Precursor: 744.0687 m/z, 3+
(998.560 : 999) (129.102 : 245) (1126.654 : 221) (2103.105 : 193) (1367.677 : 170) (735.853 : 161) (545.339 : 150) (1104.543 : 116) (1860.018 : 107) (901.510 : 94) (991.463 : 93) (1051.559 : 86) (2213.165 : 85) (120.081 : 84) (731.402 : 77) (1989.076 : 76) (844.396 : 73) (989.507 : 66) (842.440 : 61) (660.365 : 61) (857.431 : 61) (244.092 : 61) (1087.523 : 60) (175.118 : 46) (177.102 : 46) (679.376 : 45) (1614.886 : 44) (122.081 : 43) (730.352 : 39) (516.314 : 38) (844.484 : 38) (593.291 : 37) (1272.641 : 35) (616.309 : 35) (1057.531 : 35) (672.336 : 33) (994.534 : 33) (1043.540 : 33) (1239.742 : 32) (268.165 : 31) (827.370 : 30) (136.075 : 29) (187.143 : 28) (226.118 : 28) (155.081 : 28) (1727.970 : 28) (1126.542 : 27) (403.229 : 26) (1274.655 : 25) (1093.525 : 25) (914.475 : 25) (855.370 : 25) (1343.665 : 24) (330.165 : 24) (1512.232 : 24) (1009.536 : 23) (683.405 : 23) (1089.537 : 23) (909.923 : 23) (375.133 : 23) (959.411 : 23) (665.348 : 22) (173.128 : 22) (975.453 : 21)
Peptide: KNEMINNFIKPGLADLAVSR, almost certain, 99%
Mods: none
Monoisotopic mass: 2229.1940 Da
Explained intensity: 57%
Cleavages seen: 15 of 19
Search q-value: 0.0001
Observed mass: 2229.184 Da
Order not shown by the fragments: E3-M4, L16-S19
Ions assigned:
- immonium F, 120.081
- internal-PG, 155.081
- y1, 175.118
- b2-NH3, 226.118
- internal-NE, 244.092
- internal-PGL, 268.165
- internal-NEM, 375.133
- y5, 545.339
- b5, 616.309
- y6, 660.365
- b11++, 665.348
- b6, 730.352
- y7, 731.402
- b7-NH3, 827.370
- b7, 844.396
- y8, 844.484
- y9, 901.510
- b8, 991.463
- y18++, 994.534
- y10, 998.560
- y19++, 1051.559
- b9-NH3, 1087.523
- b9, 1104.543
- y11, 1126.654
- y12, 1239.742
- y15, 1614.886
- y16, 1727.970

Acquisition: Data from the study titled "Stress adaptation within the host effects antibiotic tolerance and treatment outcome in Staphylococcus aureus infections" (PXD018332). Organism of origin: Staphylococcus aureus. The study asks how host-mediated stress (acidic pH, neutrophils, murine abscesses) and antibiotic treatment promote antibiotic-tolerant persisters in Staphylococcus aureus. Proteomics of insoluble protein fractions was used to link protein aggregation with dormancy and regrowth. Conditions of this sample: extract: insoluble protein fraction, trypsin digest. The protease used was trypsin. Data acquired on Q Exactive.